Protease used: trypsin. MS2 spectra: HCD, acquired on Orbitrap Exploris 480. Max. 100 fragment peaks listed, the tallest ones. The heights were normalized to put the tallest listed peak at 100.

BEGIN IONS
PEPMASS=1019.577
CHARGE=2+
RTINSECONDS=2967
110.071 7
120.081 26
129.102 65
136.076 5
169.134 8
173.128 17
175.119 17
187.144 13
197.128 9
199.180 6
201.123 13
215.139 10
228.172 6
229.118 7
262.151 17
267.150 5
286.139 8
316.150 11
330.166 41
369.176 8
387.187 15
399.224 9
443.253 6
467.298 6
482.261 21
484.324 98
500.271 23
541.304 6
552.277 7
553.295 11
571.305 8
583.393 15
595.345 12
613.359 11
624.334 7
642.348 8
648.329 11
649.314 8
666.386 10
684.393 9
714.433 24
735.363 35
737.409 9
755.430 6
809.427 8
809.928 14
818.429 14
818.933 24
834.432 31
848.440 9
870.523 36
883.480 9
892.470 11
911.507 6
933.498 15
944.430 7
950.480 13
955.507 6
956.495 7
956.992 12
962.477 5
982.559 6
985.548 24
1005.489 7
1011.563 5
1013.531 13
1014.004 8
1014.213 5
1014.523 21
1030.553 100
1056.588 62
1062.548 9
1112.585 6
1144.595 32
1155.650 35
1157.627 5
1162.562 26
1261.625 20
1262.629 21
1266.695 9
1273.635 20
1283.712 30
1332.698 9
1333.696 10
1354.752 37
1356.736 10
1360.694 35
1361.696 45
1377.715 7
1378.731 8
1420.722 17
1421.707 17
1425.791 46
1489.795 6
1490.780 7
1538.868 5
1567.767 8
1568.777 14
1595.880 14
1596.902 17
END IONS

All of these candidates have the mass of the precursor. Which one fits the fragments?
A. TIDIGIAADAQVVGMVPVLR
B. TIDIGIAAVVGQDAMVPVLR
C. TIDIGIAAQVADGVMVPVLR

Option C: TIDIGIAAQVADGVMVPVLR.

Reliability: firm
Marked peaks:
y1	175.119
y4	484.324
y5	583.393
y6	714.433
y8	870.523
y9	985.548
y10	1056.588
y11	1155.650
y12	1283.712
y13	1354.752
y14	1425.791
y15	1538.868
y16	1595.880
b2	215.139
b3	330.166
b4	443.253
b5	500.271
b6	613.359
b7	684.393
b8	755.430
b10	982.559
y4-NH3	467.298
y12-NH3	1266.695
b2-H2O	197.128
b5-H2O	482.261
b6-H2O	595.345
b7-H2O	666.386
a2	187.144
internal-DIG	286.139
internal-IDIG	399.224
Likely also present: SLDAYLRMPDVVKFFENPVVSSAVESR (3+, m/z 1019.19): b2 201.123, y2 262.151, b3 316.150, b4 387.187, y6 648.329, y7 735.363, y8 834.432, y9 933.498, b8 950.480, y10 1030.553, y11 1144.595, b10 1162.562, b11 1261.625, y12 1273.635, b12 1360.694, y14 1567.767